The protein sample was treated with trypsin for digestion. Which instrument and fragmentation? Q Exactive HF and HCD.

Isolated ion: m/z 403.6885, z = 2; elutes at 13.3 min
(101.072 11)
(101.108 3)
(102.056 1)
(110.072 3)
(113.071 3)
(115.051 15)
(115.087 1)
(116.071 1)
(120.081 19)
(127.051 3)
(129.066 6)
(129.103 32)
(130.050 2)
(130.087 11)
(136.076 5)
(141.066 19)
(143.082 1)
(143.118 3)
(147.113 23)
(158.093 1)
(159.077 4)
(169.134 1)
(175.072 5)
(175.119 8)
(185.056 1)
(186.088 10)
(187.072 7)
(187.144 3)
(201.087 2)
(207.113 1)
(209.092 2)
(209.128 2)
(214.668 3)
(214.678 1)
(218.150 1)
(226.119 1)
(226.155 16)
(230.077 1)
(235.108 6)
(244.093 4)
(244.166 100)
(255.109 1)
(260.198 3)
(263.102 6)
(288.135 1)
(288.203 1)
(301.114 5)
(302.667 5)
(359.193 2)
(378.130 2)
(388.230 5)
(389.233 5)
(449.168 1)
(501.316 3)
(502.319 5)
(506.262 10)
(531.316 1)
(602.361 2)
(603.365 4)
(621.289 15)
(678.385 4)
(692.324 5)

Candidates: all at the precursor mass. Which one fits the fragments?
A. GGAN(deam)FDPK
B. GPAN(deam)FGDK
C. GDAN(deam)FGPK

A fits best. Counting the matched b and y ions gives 9 for A, 2 for B and 3 for C.

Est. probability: 99%
Fragment assignments: y1 = 147.113, y2 = 244.166, y3 = 359.193, y4 = 506.262, y5 = 621.289, y6 = 692.324, b2 = 115.051, b3 = 186.088, b4 = 301.114, y1-H2O = 129.103, y1-NH3 = 130.087, y2-H2O = 226.155, a3 = 158.093, GA-CO internal = 101.072, GA internal = 129.066, AN(deam)-CO internal = 159.077, AN(deam) internal = 187.072, N(deam)F-CO internal = 235.108, GAN(deam) internal = 244.093, N(deam)F internal = 263.102, N(deam)FD internal = 378.130, AN(deam)FD internal = 449.168, immonium K = 101.108, immonium F = 120.081